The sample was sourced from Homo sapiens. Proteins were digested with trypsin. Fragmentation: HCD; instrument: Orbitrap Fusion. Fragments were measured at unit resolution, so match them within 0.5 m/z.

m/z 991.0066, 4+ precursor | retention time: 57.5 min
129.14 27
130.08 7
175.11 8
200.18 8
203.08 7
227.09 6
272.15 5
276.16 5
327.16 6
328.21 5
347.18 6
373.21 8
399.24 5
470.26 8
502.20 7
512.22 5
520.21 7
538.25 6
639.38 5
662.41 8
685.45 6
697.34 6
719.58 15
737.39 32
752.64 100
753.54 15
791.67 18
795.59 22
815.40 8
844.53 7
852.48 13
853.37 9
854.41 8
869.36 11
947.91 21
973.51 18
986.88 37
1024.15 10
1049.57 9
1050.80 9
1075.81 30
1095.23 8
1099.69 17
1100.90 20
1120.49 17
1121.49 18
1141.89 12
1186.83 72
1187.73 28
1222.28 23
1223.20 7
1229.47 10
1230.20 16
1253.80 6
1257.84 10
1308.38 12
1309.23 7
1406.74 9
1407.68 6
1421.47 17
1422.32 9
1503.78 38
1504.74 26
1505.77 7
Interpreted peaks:
347.18	y3 +TVK
662.41	y6 +PFA
1049.57	y10
1406.74	y13 +PFL
1503.78	y14 +P
752.64	y14++
1186.83	y23++
791.67	y23+++
1222.28	y24++ +A
815.40	y24+++
1257.84	y25++ +A
1308.38	y26++ +T
1421.47	y28++ +PE
947.91	y28+++
1075.81	y32+++
1253.80	y37+++
203.08	b2 +TT
538.25	b5 +STF
737.39	b7 +KA
1120.49	b11
795.59	b16++
639.38	b19+++ +PND
1229.47	b25++
1100.90	b33+++
129.14	y1-H2O
272.15	b3-H2O
373.21	b4-H2O
520.21	b5-H2O
175.11	a2
1121.49	b23-NH3++ or b23-H2O++
986.88	p-H2O++++
1407.68	y13 isotope
1504.74	y14 isotope
Peptide call: TTSTFKAPASKPETAAPNDANGTAKPPFLSGENPFATVK [0.99]
Modified residues: none
Molecular formula: C176H274N46O58
Theoretical neutral mass: 3959.9905 Da
Precursor error: +1.7 ppm
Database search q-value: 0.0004
From protein: BAR/IMD domain-containing adapter protein 2-like 1 (BAIAP2L1, Q9UHR4)
Residues: 458-496
Precursor neutral mass: 3959.997 Da